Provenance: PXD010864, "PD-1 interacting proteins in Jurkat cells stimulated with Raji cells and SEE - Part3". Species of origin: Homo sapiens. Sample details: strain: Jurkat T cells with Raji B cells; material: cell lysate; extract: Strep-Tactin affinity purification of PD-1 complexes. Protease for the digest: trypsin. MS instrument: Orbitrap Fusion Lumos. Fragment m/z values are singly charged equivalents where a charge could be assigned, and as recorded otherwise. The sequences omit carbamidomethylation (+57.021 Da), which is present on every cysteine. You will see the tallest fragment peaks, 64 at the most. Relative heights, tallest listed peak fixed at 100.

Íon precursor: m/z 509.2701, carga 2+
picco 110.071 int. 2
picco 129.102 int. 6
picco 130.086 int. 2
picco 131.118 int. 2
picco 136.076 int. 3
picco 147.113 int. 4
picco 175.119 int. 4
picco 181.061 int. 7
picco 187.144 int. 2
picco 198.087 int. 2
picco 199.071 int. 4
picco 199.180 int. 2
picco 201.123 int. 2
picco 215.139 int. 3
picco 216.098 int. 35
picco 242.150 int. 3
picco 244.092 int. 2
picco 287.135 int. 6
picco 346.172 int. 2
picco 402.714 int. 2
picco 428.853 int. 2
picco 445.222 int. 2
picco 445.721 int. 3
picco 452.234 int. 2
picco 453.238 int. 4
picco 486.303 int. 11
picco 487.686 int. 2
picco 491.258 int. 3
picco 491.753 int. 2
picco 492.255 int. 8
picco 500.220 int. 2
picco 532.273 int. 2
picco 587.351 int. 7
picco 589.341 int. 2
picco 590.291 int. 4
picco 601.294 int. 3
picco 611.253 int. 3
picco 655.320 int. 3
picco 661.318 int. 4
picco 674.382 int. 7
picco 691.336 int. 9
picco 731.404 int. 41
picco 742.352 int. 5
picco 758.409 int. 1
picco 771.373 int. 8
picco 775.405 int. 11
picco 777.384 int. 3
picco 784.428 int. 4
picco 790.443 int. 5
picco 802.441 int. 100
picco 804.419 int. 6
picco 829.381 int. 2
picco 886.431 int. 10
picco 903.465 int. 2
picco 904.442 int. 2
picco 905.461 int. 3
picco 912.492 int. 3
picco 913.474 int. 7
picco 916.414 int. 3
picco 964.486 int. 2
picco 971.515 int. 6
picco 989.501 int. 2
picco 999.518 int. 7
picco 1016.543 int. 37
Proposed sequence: SQAGSTPLTR, 0.99
Modifications: none
Calculated monoisotopic mass: 1016.5251 Da
Error: +0.6 ppm
Bond coverage: 6 of 9
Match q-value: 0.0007
Organism: Homo sapiens
Measured neutral mass: 1016.526 Da
Order not shown by the fragments: S1-Q2, P7-T9
Labelled peaks: y1 = 175.12; LT-CO internal = 187.14; b2-H2O = 198.09; b2-NH3 = 199.07; LT internal = 215.14; b2 = 216.10; b3 = 287.14; y4 = 486.30; y5 = 587.35; y6 = 674.38; y7 = 731.40; y8-H2O = 784.43; y8 = 802.44; y9-H2O = 912.49; y9-NH3 = 913.47